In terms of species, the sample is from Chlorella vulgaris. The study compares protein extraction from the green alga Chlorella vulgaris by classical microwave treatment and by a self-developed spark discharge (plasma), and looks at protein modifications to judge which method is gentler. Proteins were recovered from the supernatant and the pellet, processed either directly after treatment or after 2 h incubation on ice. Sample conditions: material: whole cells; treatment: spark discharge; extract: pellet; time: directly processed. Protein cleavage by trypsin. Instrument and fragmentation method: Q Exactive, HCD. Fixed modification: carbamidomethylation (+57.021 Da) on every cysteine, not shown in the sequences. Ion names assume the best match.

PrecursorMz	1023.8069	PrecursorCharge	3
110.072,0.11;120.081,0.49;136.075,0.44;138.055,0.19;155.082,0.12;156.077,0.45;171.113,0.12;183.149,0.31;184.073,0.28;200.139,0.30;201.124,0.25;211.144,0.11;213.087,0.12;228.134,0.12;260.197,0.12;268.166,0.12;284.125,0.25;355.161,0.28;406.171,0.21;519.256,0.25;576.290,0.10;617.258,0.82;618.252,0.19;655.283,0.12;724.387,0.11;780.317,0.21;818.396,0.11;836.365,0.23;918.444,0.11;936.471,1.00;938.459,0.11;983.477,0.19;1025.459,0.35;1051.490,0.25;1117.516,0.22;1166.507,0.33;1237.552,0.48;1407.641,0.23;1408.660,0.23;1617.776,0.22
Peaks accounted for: imm. F = 120.081 | imm. Y = 136.075 | int PG = 155.082 | int LG = 171.113 | int PL-CO = 183.149 | int SL = 201.124 | int PL = 211.144 | int DP = 213.087 | y2 = 260.197 | int PLG = 268.166 | int PGE = 284.125 | int PGEA = 355.161 | int PGEAFD = 617.258 | b6-H2O = 655.283 | y6 = 724.387 | b7 = 836.365 | y8-H2O = 918.444 | y8 = 936.471 | y9 = 1051.490 | y21^2 = 1117.516 | y10 = 1166.507 | y11 = 1237.552 | y13 = 1407.641 | y15 = 1617.776
Peptide call: EDLDSLYPGEAFDPLGLADDPDTFSELK
Conf.: strong, 90%
Calculated mass: 3068.4026 Da
Precursor error: -1.2 ppm
Intensity explained: 67%
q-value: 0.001
Source protein: Chlorophyll a-b binding protein, chloroplastic (D9Q98_001761, A0A9D4Z099)
Position in protein: 164-191
Taxon: Chlorella vulgaris